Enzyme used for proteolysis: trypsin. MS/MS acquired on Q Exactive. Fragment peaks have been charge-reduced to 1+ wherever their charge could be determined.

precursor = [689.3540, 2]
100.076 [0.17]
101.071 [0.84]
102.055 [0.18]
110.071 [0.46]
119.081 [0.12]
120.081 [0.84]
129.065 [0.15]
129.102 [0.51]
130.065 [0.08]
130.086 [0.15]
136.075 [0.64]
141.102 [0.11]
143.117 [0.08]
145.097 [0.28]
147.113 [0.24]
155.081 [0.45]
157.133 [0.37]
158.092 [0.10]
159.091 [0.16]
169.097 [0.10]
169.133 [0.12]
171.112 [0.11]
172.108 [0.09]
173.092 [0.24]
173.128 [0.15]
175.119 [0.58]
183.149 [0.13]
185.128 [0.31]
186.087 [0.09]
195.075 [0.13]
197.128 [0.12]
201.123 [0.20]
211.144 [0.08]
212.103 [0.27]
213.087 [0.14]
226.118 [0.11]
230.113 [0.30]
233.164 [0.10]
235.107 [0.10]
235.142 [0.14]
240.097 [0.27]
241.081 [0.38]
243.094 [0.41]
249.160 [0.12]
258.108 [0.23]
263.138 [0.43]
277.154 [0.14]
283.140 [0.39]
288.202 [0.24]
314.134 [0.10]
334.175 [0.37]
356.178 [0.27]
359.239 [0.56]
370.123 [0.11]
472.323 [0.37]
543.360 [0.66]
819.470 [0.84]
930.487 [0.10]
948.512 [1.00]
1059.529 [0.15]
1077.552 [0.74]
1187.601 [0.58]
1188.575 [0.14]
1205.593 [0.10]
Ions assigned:
- 101.07: immonium Q
- 102.06: immonium E
- 120.08: immonium F
- 145.10: a2
- 155.08: b2-H2O
- 157.13: AL-CO internal
- 158.09: y1-NH3
- 173.09: b2
- 175.12: y1
- 185.13: AL internal
- 212.10: TQ-H2O internal
- 230.11: TQ internal
- 240.10: QE-H2O internal
- 258.11: QE internal
- 283.14: b3-H2O
- 288.20: y2
- 359.24: y3
- 472.32: y4
- 543.36: y5
- 819.47: y7
- 948.51: y8
- 1077.55: y9
- 1187.60: y10-H2O
- 1188.58: y10-NH3
Sequence: ATQEEEFALALR [0.99]
Modified residues: none
Precursor error: -0.1 ppm
Intensity explained: 59%
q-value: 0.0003
Neutral mass: 1376.693 Da
Stretches of unproven order: A1-T2, E6-F7